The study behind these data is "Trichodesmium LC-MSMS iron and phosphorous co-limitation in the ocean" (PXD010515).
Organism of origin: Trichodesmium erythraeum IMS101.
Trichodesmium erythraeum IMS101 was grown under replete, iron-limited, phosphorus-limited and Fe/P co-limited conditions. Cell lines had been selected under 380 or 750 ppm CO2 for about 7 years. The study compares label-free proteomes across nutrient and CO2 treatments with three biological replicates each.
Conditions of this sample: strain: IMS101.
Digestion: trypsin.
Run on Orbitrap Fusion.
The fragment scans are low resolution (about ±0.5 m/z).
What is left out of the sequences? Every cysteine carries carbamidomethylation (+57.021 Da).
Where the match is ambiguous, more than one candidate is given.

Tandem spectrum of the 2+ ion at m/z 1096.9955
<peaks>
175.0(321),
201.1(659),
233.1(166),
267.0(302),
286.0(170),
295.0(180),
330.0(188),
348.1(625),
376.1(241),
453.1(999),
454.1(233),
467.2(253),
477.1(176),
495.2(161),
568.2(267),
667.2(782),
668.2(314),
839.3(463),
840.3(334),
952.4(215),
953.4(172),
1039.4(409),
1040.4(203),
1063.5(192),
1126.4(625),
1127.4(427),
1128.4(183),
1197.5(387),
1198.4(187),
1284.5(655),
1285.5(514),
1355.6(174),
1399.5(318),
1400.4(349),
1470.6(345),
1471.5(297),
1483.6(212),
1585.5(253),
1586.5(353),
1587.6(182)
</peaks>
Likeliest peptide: EAFFLDADSASSLGDVDFMR
Conf.: 99%
Modifications: none
Molecular formula: C96H141N23O34S
Matched intensity: 79%
Backbone bonds with an ion: 16 of 19
Source protein: Uncharacterized protein (Tery_4773, Q10VJ8)
Observed mass: 2191.976 Da
Ion assignments: 175.0 (y1+); 201.1 (b2+); 330.0 (b3-H2O+); 348.1 (b3+); 453.1 (y3+); 454.1 (y3+ 13C); 467.2 (a4+); 477.1 (b4-H2O+); 495.2 (b4+); 568.2 (y4+); 667.2 (y5+); 668.2 (y5+ 13C); 839.3 (y7+); 952.4 (y8+); 1039.4 (y9+); 1040.4 (y9+ 13C); 1126.4 (y10+); 1127.4 (y10+ 13C); 1197.5 (y11+); 1198.4 (y11+ 13C); 1284.5 (y12+); 1285.5 (y12+ 13C); 1399.5 (y13+); 1400.4 (y13+ 13C); 1470.6 (y14+); 1471.5 (y14+ 13C); 1585.5 (y15+)